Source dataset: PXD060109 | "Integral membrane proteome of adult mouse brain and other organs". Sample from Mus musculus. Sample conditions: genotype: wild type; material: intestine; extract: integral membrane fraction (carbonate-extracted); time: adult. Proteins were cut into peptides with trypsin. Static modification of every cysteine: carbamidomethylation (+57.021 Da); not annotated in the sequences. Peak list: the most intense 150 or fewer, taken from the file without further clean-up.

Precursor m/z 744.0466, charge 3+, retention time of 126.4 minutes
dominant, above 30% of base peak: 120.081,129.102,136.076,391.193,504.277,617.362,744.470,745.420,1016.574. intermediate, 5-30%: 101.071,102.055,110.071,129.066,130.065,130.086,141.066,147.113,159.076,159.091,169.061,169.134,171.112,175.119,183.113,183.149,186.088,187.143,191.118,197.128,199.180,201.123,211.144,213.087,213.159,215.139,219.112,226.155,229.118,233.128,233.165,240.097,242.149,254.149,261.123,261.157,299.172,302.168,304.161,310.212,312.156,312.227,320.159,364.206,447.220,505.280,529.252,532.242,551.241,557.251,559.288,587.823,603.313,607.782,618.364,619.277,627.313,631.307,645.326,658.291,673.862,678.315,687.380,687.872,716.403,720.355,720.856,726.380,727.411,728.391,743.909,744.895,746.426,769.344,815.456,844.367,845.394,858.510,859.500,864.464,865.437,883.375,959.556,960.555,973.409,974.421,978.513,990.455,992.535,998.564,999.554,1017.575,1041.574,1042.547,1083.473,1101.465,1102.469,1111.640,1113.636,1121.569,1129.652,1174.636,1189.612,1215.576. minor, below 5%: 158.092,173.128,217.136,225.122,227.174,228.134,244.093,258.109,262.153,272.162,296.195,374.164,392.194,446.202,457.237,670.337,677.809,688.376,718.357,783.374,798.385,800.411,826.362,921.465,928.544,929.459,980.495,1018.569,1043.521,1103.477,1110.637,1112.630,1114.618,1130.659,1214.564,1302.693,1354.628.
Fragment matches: 175.119 [y1]; 304.161 [y2]; 391.193 [y3]; 504.277 [y4]; 617.362 [y5]; 858.510 [y7]; 959.556 [y8]; 1016.574 [y9]; 1129.652 [y10]; 219.112 [b2]; 557.251 [b5]; 658.291 [b6]; 844.367 [b7]; 973.409 [b8]; 1101.465 [b9]; 551.241 [b9++]; 1214.564 [b10]; 607.782 [b10++]; 158.092 [y1-NH3]; 374.164 [y3-NH3]; 727.411 [y6-H2O]; 728.391 [y6-NH3]; 364.206 [y6-H2O++]; 998.564 [y9-H2O]; 999.554 [y9-NH3]; 1111.640 [y10-H2O]; 826.362 [b7-H2O]; 1083.473 [b9-H2O]; 1354.628 [b12-H2O]; 677.809 [b12-H2O++]; 678.315 [b12-NH3++]; 798.385 [b14-H2O++]; 191.118 [a2]; 529.252 [a5]; 141.066 [int. GT-H2O]; 159.076 [int. GT]; 171.112 [int. LG]; 173.128 [int. LS-CO]; 183.113 [int. LS-H2O]; 187.143 [int. TL-CO]; 197.128 [int. TL-H2O]; 199.180 [int. LL-CO]; 201.123 [int. LS]; 215.139 [int. TL]; 227.174 [int. LL]; 240.097 [int. EQ-H2O]; 242.149 [int. QL]; 254.149 [int. LGT-H2O]; 258.109 [int. EQ]; 272.162 [int. LGT]; 299.172 [int. QLG]; 101.071 [immonium Q]; 102.055 [immonium E]; 110.071 [immonium H]; 120.081 [immonium F]; 159.091 [immonium W]; 392.194 [y3 isotope]; 505.280 [y4 isotope]; 618.364 [y5 isotope]; 960.555 [y8 isotope]; 974.421 [b8 isotope]; 1017.575 [y9 isotope]; 1018.569 [y9 2nd isotope]; 1102.469 [b9 isotope]; 1103.477 [b9 2nd isotope]; 1130.659 [y10 isotope]; 1215.576 [b10 isotope]
Proposed peptides:
#1 AFNSHTWEQLGTLQLLSER (99%)
Monoisotopic mass: 2229.1178 Da; Error: +0.1 ppm; Backbone bonds with an ion: 14 of 18; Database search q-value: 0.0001; From protein: Protein ABHD14A (Abhd14a, Q922Q6); Position in protein: 80-98; Organism: Mus musculus; Observed mass: 2229.118 Da; Order not shown by the fragments: A1-F2, N3-H5, L13-Q14